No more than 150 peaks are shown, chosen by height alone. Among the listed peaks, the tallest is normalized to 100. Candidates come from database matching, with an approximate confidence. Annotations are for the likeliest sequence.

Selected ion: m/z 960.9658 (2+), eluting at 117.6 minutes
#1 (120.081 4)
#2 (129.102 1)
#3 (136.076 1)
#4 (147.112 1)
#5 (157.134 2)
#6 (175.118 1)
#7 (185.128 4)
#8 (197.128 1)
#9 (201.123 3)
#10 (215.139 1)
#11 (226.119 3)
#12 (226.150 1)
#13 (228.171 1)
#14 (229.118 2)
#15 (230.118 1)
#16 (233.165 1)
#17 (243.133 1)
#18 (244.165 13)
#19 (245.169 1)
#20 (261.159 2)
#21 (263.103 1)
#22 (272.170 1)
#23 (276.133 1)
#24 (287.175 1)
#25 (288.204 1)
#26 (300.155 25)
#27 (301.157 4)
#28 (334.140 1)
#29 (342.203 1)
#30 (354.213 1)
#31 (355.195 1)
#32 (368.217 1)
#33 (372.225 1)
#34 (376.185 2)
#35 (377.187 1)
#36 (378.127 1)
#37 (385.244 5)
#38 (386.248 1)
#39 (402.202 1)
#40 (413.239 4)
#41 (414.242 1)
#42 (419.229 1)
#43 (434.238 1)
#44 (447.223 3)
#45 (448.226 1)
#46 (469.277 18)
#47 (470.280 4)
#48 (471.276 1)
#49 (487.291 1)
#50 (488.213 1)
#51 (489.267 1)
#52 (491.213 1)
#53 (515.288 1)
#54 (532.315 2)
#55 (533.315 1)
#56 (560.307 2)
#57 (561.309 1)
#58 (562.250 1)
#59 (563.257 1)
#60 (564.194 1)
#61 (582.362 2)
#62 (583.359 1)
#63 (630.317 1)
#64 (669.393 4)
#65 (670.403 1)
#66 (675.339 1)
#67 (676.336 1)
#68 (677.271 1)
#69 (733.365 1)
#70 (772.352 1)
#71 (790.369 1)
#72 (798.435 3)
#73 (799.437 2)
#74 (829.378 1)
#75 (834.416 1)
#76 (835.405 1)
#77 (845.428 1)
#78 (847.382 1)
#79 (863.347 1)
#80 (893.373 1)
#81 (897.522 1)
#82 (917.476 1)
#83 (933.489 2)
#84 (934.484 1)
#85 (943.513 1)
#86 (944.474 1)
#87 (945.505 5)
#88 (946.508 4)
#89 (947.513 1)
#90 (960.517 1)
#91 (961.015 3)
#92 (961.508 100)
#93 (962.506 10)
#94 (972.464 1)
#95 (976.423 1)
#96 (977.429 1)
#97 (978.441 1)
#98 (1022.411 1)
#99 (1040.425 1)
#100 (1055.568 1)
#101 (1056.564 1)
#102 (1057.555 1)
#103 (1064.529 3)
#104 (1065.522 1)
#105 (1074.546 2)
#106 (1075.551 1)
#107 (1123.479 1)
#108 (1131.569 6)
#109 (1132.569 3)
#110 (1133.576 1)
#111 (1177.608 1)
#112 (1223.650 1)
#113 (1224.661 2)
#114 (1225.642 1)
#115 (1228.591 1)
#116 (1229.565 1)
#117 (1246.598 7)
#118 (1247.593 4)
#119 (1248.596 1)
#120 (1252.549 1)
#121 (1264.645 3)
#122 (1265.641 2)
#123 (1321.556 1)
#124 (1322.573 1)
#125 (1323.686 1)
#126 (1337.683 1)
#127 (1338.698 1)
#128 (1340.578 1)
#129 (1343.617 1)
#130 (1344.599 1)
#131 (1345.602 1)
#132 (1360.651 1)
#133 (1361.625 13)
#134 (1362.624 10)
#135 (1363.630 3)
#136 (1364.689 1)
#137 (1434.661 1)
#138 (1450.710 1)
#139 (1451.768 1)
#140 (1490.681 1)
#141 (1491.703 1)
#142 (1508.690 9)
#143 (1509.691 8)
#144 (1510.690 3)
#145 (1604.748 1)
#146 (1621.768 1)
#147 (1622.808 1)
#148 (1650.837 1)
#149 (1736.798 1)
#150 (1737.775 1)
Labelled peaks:
* 120.081 = immonium F
* 129.102 = y1-H2O
* 147.112 = y1
* 157.134 = a2
* 185.128 = b2
* 201.123 = int SL
* 226.119 = int PQ
* 229.118 = int DL
* 233.165 = int LF-CO
* 244.165 = y2
* 245.169 = y2 isotope
* 261.159 = int LF
* 263.103 = int FD
* 300.155 = b3
* 301.157 = b3 isotope
* 334.140 = int GEF
* 354.213 = y3-H2O
* 355.195 = y3-NH3
* 372.225 = y3
* 376.185 = int DLF
* 377.187 = int DLF isotope
* 378.127 = int FDN[+0.9840]
* 385.244 = a4
* 386.248 = a4 isotope
* 413.239 = b4
* 414.242 = b4 isotope
* 447.223 = int ADLF
* 448.226 = int ADLF isotope
* 469.277 = y4
* 470.280 = y4 isotope
* 491.213 = int DLFD
* 532.315 = a5
* 533.315 = a5 isotope
* 560.307 = b5
* 561.309 = b5 isotope
* 582.362 = y5
* 669.393 = y6
* 675.339 = b6
* 676.336 = b6 isotope
* 772.352 = b7-H2O
* 790.369 = b7
* 798.435 = y7
* 799.437 = y7 isotope
* 829.378 = b8-H2O
* 847.382 = b8
* 945.505 = y8
* 946.508 = y8 isotope
* 947.513 = y8 2nd isotope
* 976.423 = b9
* 977.429 = b9 isotope
* 978.441 = b9 2nd isotope
* 1074.546 = y9
* 1075.551 = y9 isotope
* 1131.569 = y10
* 1132.569 = y10 isotope
* 1133.576 = y10 2nd isotope
* 1228.591 = y11-H2O
* 1229.565 = y11-NH3
* 1246.598 = y11
* 1247.593 = y11 isotope
* 1248.596 = y11 2nd isotope
* 1321.556 = b12-H2O
* 1343.617 = y12-H2O
* 1344.599 = y12-NH3
* 1345.602 = y12-NH3 isotope
* 1361.625 = y12
* 1362.624 = y12 isotope
* 1363.630 = y12 2nd isotope
* 1490.681 = y13-H2O
* 1508.690 = y13
* 1509.691 = y13 isotope
* 1510.690 = y13 2nd isotope
* 1604.748 = y14-NH3
* 1621.768 = y14
* 1736.798 = y15
Leading candidate: LADLFDN[+0.9840]GEFESLPQPK (prob. 0.99)
PTMs: deamidation on N7 | Formula: C87H129N19O30 | Error: +0.9 ppm | Share of listed intensity explained: 56% | Observed mass: 1919.917 Da

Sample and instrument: The digestion used trypsin. MS2 spectra: HCD, acquired on Orbitrap Exploris 480.